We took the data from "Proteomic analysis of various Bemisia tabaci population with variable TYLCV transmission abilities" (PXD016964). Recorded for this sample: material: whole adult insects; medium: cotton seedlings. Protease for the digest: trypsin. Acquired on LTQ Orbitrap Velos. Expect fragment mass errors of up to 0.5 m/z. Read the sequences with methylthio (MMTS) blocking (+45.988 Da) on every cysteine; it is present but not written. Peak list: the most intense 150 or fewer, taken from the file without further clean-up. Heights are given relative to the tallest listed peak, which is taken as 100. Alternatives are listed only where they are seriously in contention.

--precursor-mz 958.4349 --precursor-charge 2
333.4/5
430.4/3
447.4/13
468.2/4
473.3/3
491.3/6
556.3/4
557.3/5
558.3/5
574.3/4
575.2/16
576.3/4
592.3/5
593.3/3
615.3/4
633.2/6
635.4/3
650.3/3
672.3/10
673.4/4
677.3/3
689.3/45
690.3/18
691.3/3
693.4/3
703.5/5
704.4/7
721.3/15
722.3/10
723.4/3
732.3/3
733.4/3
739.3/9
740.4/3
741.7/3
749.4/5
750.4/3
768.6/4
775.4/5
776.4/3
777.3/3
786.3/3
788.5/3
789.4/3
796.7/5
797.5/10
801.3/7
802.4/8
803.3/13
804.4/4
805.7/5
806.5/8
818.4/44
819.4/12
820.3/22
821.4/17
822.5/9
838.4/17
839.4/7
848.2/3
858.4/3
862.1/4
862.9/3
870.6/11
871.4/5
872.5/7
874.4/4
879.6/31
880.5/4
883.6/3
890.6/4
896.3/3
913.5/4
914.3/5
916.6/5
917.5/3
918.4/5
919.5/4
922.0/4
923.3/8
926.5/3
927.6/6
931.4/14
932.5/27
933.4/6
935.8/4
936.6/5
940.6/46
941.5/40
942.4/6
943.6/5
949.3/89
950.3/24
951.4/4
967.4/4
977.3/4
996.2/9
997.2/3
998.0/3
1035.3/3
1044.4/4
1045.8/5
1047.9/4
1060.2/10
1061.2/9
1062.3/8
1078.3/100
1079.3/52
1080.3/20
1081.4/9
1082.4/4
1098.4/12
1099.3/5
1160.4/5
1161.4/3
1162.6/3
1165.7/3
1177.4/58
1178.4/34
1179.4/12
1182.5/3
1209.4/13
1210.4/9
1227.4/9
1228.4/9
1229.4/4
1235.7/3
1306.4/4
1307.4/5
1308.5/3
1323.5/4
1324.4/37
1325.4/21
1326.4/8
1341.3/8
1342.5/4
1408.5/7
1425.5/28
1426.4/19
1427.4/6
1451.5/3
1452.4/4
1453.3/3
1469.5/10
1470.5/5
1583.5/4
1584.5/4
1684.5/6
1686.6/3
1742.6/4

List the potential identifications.
* ASFGQTFVEMENQNTGR, secure, 99%

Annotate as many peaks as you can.
* 447.4 = y4
* 574.3 = b6-H2O
* 575.2 = y5 or b6-NH3
* 592.3 = b6
* 672.3 = y6-NH3
* 673.4 = y6-NH3 13C
* 689.3 = y6
* 690.3 = y6 13C
* 721.3 = b7-H2O
* 739.3 = b7
* 740.4 = b7 13C
* 818.4 = y7
* 819.4 = y7 13C
* 820.3 = b8-H2O
* 838.4 = b8
* 839.4 = b8 13C
* 879.6 = y15^2
* 923.3 = y16^2
* 931.4 = y8-H2O
* 967.4 = b9
* 1078.3 = y9
* 1079.3 = y9 13C
* 1098.4 = b10
* 1099.3 = b10 13C
* 1160.4 = y10-NH3
* 1161.4 = y10-NH3 13C
* 1177.4 = y10
* 1178.4 = y10 13C
* 1209.4 = b11-H2O
* 1210.4 = b11-H2O 13C
* 1227.4 = b11
* 1323.5 = b12-H2O
* 1324.4 = y11
* 1325.4 = y11 13C
* 1408.5 = y12-NH3
* 1425.5 = y12
* 1426.4 = y12 13C
* 1451.5 = b13-H2O
* 1469.5 = b13
* 1470.5 = b13 13C
* 1583.5 = b14
* 1584.5 = b14 13C
* 1684.5 = b15

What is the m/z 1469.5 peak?
The signal at m/z 1469.5 corresponds to b13, namely the first 13 residues (ASFGQTFVEMENQ), charge 1+.

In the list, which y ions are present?
y4, y6, y7, y9, y10, y11, y12, y15 and y16.